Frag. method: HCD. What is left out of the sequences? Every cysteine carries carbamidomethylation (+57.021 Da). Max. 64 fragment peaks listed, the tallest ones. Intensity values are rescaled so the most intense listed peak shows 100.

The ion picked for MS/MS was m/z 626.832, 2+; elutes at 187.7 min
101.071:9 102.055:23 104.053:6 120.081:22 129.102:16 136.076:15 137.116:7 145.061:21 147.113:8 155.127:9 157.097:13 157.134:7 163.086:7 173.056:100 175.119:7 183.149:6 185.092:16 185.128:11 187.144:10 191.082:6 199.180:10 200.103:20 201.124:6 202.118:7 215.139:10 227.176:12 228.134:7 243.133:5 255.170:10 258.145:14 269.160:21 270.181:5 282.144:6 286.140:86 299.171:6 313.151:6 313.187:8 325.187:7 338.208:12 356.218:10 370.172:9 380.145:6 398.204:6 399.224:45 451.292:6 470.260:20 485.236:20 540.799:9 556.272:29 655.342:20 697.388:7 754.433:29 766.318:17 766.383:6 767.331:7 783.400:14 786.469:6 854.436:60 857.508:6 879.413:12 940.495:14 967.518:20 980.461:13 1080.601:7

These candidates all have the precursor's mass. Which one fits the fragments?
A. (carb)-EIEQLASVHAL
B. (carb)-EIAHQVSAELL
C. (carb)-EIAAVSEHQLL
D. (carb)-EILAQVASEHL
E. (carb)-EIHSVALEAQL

(D)

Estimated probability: 99%
Annotation: 269.160 (y2), 398.204 (y3), 485.236 (y4), 556.272 (y5), 655.342 (y6), 783.400 (y7), 854.436 (y8), 967.518 (y9), 1080.601 (y10), 173.056 (b1), 286.140 (b2), 399.224 (b3), 470.260 (b4), 697.388 (b6), 145.061 (a1), 258.145 (a2), 157.134 (internal-LA-28), 185.128 (internal-LA), 199.180 (internal-IL-28), 200.103 (internal-AQ), 227.176 (internal-IL), 228.134 (internal-QV), 299.171 (internal-AQV), 313.187 (internal-LAQ), 101.071 (imm. Q), 102.055 (imm. E)